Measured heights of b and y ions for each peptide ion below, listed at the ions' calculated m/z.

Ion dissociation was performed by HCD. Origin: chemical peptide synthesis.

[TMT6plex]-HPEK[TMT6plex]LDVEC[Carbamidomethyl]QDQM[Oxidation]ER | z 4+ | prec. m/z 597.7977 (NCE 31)
175.119	17	y1
297.166	4	b3^2+
304.162	10	y2
317.532	9	b4^3+
347.645	4	y5^2+
355.227	12	b5^3+
367.229	43	b1
393.569	100	b6^3+
411.674	3	y6^2+
426.592	38	b7^3+
451.197	19	y3
469.606	67	b8^3+
475.795	10	b4^2+
491.689	12	y7^2+
522.950	25	b9^3+
532.337	12	b5^2+
565.636	6	b10^3+
579.255	25	y4
589.850	90	b6^2+
593.324	14	b3
603.978	20	b11^3+
639.385	55	b7^2+
694.282	51	y5
703.906	97	b8^2+
783.921	20	b9^2+
822.341	25	y6
847.950	9	b10^2+
905.464	6	b11^2+
982.372	23	y7
1111.414	7	y8

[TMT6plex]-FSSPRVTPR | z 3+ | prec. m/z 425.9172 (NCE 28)
175.119	45	y1
236.648	3	y4^2+
272.172	18	y2
363.224	17	y6^2+
373.219	25	y3
377.239	8	b1
402.732	47	b5^2+
406.741	5	y7^2+
450.257	14	y8^2+
452.266	19	b6^2+
464.271	19	b2
472.288	39	y4
502.790	100	b7^2+
551.303	51	b3

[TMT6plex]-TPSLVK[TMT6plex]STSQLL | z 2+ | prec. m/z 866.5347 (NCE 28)
331.218	70	b1
515.303	2	b3
542.860	11	b6^2+
586.376	5	b7^2+
628.387	7	b4
636.900	12	b8^2+
680.416	11	b9^2+
701.429	20	y11^2+
727.455	7	b5
744.445	54	b10^2+
800.987	100	b11^2+
1005.614	7	y7
1084.713	1	b6
1104.683	4	y8
1217.767	1	y9
1272.793	1	b8
1304.799	1	y10
1401.851	32	y11

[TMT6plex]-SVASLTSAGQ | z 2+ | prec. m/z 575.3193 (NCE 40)
147.076	54	y1
204.098	42	y2
275.135	5	y3
317.202	17	b1
416.271	26	b2
487.308	44	b3
574.340	100	b4
687.424	39	b5
788.472	20	b6
875.504	9	b7
1003.562	3	b9

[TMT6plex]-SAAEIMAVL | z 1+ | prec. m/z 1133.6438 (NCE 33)
317.202	9	b1
388.239	15	b2
459.276	20	b3
588.319	100	b4
701.403	74	b5
832.444	69	b6
903.481	73	b7
1002.549	32	b8

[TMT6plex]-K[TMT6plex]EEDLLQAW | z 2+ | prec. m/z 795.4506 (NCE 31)
205.097	11	y1
276.134	7	y2
404.193	2	y3
480.774	59	b4^2+
537.316	34	b5^2+
587.428	3	b1
593.858	50	b6^2+
657.887	100	b7^2+
693.406	39	b8^2+
716.471	2	b2
845.513	1	b3
960.540	10	b4
1073.624	8	b5
1186.708	12	b6
1314.767	4	b7
1385.804	1	b8

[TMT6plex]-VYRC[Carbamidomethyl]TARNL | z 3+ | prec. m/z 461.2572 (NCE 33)
132.102	25	y1
246.145	10	y2
324.705	97	b3^2+
329.239	100	b1
367.684	9	y6^2+
402.246	19	y3
404.720	10	b4^2+
445.735	7	y7^2+
455.244	88	b5^2+
473.283	82	y4
490.763	97	b6^2+
492.302	66	b2
527.267	35	y8^2+
568.813	24	b7^2+
574.331	96	y5
648.403	12	b3
734.361	63	y6

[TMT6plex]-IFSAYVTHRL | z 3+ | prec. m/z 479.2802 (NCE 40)
213.135	10	y3^2+
263.658	5	y4^2+
288.203	13	y2
343.254	54	b1
425.262	31	y3
490.323	49	b2
526.310	88	y4
577.355	100	b3
625.378	45	y5
648.392	94	b4
788.441	13	y6
811.455	21	b5

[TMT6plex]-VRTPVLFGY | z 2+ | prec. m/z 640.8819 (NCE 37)
182.081	46	y1
239.103	47	y2
329.239	7	b1
342.224	3	b4^2+
386.171	17	y3
391.758	51	b5^2+
448.300	100	b6^2+
485.340	11	b2
499.255	3	y4
521.834	68	b7^2+
550.345	53	b8^2+
586.387	4	b3
683.440	2	b4
695.376	4	y6
782.509	45	b5
796.424	1	y7
895.593	59	b6
952.525	6	y8
1042.661	12	b7
1099.682	9	b8

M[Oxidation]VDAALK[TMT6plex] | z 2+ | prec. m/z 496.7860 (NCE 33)
247.111	38	b2
362.138	40	b3
376.276	67	y1
433.175	15	b4
489.360	79	y2
504.212	8	b5
560.397	61	y3
617.296	2	b6
631.434	48	y4
746.461	100	y5
845.529	6	y6

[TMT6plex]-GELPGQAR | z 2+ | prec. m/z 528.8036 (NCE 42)
175.119	100	y1
246.156	7	y2
287.192	12	b1
374.215	4	y3
416.234	84	b2
431.236	5	y4
528.289	43	y5
626.371	4	b4
641.373	29	y6
683.393	31	b5
770.416	4	y7
811.451	18	b6

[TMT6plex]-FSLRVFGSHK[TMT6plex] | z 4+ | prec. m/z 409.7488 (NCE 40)
257.171	24	y2^2+
300.687	3	y3^2+
329.198	4	y4^2+
367.232	33	b4^2+
376.276	100	y1
377.239	14	b1
416.766	6	b5^2+
464.271	27	b2
490.300	6	b6^2+
513.335	9	y2
518.811	13	b7^2+
530.317	1	y7^2+
562.327	5	b8^2+
577.355	11	b3
600.367	2	y3
630.375	5	y9^2+
657.388	3	y4
804.457	3	y5
903.525	1	y6
1036.614	1	b7

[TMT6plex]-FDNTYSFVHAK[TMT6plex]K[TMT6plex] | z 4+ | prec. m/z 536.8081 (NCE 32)
314.548	19	y4^3+
347.571	5	y5^3+
367.270	10	y2^2+
376.276	4	y1
377.239	3	b1
396.594	3	y6^3+
402.789	32	y3^2+
425.604	6	y7^3+
471.318	100	y4^2+
479.959	3	y8^3+
492.266	9	b2
520.853	40	y5^2+
590.319	1	b11^3+
594.387	33	y6^2+
606.308	21	b3
637.903	74	y7^2+
670.827	2	b9^2+
706.346	3	b10^2+
707.356	50	b4
719.435	13	y8^2+
733.534	2	y2
804.571	3	y3
870.419	11	b5
941.630	1	y4
957.452	17	b6
1104.520	11	b7
1203.588	6	b8